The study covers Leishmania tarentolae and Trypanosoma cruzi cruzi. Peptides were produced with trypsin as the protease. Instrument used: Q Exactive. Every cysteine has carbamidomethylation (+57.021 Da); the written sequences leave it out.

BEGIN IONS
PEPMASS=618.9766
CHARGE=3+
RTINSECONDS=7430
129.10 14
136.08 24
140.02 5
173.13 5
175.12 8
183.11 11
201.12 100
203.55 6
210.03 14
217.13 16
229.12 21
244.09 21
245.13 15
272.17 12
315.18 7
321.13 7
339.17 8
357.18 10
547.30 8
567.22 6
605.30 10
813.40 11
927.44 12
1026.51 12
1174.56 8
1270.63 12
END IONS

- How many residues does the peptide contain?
  Its length is 15 residues.

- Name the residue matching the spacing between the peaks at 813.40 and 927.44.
  The interval measures 114.04 and matches asparagine (N), residue mass 114.04.

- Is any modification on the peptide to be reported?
  The answer is no.

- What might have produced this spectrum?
  DLQDLPFVNHEQFPR
Certainty: very strong

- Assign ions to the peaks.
  175.12 (y1) | 201.12 (a2) | 217.13 (int. PF-CO) | 229.12 (b2) | 244.09 (int. QD) | 245.13 (int. PF) | 272.17 (y2) | 339.17 (b3-H2O) | 357.18 (b3) | 547.30 (y4) | 813.40 (y6) | 927.44 (y7) | 1026.51 (y8) | 1270.63 (y10)